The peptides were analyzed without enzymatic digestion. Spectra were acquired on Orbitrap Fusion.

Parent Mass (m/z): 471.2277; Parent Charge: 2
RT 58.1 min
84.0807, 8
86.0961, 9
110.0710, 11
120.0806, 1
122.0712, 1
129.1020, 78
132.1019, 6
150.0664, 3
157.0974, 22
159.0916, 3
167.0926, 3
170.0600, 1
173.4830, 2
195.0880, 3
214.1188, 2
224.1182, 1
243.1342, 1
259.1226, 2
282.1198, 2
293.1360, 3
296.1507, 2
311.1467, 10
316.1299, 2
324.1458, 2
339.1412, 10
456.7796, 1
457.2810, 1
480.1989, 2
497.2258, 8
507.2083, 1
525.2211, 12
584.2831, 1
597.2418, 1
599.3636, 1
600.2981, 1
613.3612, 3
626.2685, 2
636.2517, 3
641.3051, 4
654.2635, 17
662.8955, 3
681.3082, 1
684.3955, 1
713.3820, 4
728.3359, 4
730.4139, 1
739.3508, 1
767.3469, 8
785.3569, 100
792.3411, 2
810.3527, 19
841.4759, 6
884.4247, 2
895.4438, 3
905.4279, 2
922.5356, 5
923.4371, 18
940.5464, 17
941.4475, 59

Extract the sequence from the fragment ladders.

With m/z 471.2277 and charge 2+, the precursor has a neutral mass of 940.441 Da.

In the y series, reading runs from the C-terminus and begins at water plus a proton (19.018):
y1 132.1019: +113.0841 = L/I
y ion 584.2831: +452.1812 = a gap of unknown composition
y ion 641.3051: +57.0220 = G
y ion 728.3359: +87.0308 = S
y ion 785.3569: +57.0210 = G
y ion 884.4247: +99.0678 = V
Last y -> MH+ (whole peptide): 57.02 = G

b series, reading in from the N-terminus, initial value a proton (1.007):
b ion 157.0974: +156.0901 = possibly R, or G + V (order not shown)
b ion 214.1188: +57.0214 = G
b ion 681.3082: +467.1894 = a gap of unknown composition
b ion 810.3527: +129.0445 = E
Subtract the last b ion from the whole peptide (MH+, less water): 113.08 = L/I

Across the two ladders, b 681.3082 to the complement of y 584.2831: 323.14 = possibly H + W (order not shown)

From these steps alone: GVGSG[gap 323.14]EL. I and L are not distinguished.

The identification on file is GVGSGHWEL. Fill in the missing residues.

323.14 = HW (calculated 323.138)
Peptide mass: 940.440 Da (calculated).

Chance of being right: 99%
Identified fragments:
imm(L/I): 86.0961
imm(H): 110.0710
a2: 129.1020
y1: 132.1019
b2: 157.0974
imm(W): 159.0916
internal GH-CO: 167.0926
internal GH: 195.0880
b3: 214.1188
y2-H2O: 243.1342
internal SGH: 282.1198
internal HW-CO: 296.1507
internal WE: 316.1299
internal HW: 324.1458
internal GSGH: 339.1412
y4: 584.2831
y5: 641.3051
b7: 681.3082
y6: 728.3359
y7-H2O: 767.3469
y7: 785.3569
b8-H2O: 792.3411
b8: 810.3527
y8: 884.4247
p: 941.4475